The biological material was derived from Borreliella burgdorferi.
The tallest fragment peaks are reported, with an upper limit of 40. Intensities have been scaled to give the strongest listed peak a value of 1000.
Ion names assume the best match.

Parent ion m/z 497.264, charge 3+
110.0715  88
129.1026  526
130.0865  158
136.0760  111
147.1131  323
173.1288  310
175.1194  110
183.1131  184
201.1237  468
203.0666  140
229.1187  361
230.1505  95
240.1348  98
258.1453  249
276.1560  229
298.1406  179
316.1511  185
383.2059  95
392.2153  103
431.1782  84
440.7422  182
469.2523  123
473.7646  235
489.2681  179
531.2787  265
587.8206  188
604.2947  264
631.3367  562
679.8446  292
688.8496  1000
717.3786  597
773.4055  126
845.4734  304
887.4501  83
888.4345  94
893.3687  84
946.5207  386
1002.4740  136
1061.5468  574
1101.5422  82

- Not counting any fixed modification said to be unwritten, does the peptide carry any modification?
  Reportable modification: yes; deamidation on N9.

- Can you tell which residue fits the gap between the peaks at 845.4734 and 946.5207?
  The spacing comes out at 101.0473. That corresponds to threonine (T), residue mass 101.0477.

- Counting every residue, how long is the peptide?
  13 amino acid residues.

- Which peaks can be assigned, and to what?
  688.8496 y12²⁺ | 717.3786 y6 | 1061.5468 y9 | 631.3367 y11²⁺ | 129.1026 y1-H2O | 201.1237 a2 | 946.5207 y8 | 229.1187 b2 | 147.1131 y1 | 845.4734 y7 | 679.8446 y12-H2O²⁺ | 531.2787 y9²⁺ | 604.2947 y5 | 258.1453 y2-H2O | 473.7646 y8²⁺ | 276.1560 y2 | 587.8206 y10²⁺ | 316.1511 b3 | 298.1406 b3-H2O | 489.2681 y4 | 130.0865 y1-NH3 | 203.0666 internal DS | 773.4055 b7 | 392.2153 y10³⁺ | 230.1505 internal TK | 431.1782 internal DSLD

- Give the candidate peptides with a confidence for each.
  IDSLDTKIN[Deamidated]NVEK
Posterior probability: 95%
Other candidates: IDSLDTKINN[Deamidated]VEK (confidence 5%)
The doubt is over which residue is modified.